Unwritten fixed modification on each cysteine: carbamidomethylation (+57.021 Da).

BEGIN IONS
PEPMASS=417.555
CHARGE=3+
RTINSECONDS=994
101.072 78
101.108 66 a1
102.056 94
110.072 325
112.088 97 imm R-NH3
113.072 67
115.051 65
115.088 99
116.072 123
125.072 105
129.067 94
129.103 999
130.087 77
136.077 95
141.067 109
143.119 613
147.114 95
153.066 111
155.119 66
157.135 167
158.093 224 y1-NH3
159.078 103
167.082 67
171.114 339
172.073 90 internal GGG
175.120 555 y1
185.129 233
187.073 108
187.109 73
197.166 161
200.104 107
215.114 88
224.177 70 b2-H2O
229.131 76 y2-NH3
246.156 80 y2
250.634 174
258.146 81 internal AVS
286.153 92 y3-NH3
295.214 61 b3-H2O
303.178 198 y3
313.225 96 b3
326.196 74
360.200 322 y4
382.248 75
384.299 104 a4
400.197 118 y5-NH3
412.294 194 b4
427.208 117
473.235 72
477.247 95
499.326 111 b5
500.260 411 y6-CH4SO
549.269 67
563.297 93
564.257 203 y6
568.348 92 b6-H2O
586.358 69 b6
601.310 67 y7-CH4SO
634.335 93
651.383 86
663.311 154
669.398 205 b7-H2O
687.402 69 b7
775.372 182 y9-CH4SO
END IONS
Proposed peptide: KLAVSSTM[+15.9949]GGGAR - 99%
PTMs: oxidation on M8
Molecular formula: C50H91N17O18S
Explained intensity: 41%
Backbone bonds with an ion: 9 of 12
Protein's organism: Bordetella bronchiseptica
Order not fixed by the main ion series: K1-A3, M8-G9

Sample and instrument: The sample originates from Bordetella bronchiseptica. Sample details: material: cells; medium: Stainer-Scholte medium. Protein digestion was performed with trypsin. The mass spectrometer used for acquisition was Q Exactive.